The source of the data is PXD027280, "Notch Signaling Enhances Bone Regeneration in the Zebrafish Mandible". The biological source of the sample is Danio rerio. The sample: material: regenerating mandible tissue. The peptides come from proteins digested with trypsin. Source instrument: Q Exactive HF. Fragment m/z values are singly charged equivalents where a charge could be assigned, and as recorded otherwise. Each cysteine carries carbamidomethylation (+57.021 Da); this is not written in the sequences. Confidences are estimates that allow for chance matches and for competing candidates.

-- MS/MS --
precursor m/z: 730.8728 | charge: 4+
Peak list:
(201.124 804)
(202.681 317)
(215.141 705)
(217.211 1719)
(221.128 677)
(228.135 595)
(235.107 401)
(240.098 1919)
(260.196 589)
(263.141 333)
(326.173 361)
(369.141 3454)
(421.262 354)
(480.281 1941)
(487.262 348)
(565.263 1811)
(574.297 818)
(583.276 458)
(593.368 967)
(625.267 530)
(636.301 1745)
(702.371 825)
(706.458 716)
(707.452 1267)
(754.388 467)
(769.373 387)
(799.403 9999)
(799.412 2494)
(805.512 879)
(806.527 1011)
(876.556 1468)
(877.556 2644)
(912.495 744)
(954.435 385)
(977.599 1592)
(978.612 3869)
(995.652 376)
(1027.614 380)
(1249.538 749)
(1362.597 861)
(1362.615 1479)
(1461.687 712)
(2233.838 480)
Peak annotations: y4 = 487.26; y5 +S = 574.30; y7 +PQ = 799.40; y8 +L = 912.50; b11 = 1249.54; b11^2+ = 625.27; b12 +I = 1362.62; b13 +V = 1461.69; a2 = 221.13
First choice: TFDEADREVDAIVYALSLLPQSSPQR
Estimated probability: 90%
Close rivals: none
Modified residues: none
Calculated monoisotopic mass: 2919.4614 Da
Mass error: +0.2 ppm
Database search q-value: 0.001
Protein match: Apolipoprotein B-100 (apoba, A0A8N7T7N7)
Observed mass: 2919.462 Da